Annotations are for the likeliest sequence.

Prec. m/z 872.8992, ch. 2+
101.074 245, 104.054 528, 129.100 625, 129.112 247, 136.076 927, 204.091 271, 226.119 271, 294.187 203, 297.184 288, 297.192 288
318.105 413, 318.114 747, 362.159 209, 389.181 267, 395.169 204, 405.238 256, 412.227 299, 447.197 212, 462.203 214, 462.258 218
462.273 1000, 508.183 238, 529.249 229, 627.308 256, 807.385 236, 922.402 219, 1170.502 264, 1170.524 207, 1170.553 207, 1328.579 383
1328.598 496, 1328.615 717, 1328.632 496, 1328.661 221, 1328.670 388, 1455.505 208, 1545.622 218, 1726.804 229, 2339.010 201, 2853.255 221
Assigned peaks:
Imm-M: 104.05
y2: 294.19
internal PAK: 297.19
b3: 318.11
y4: 462.27
y7: 807.39
y8: 922.40
y10: 1170.52
y12: 1328.60
Ranked matches:
1. ADMVGTFTDTEDPAKF, 0.90
PTMs: none; Monoisotopic mass: 1743.7662 Da; Share of listed intensity explained: 29%; Backbone bonds with an ion: 7 of 15; From protein: Retinol-binding protein 4 (RBP4, P02753); Residues: 89-104; Observed mass: 1743.784 Da; Order taken from the database: A1-M3, G5-T6, F7-T8, T10-D12, P13-A14, K15-F16

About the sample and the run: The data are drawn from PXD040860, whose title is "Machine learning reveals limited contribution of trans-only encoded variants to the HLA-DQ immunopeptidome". Sample organism: Homo sapiens. Sample details: run type: fraction series; strain: IHW09004; material: HLA-homozygous B lymphoblastoid cells; medium: RPMI with 15% fetal bovine serum and sodium pyruvate; extract: HLA-DQ-bound peptides (SPVL3 antibody affinity eluate); fraction: RP-HPLC fraction 22. The peptides were not produced by a protease digestion step. Instrument used: TripleTOF 5600.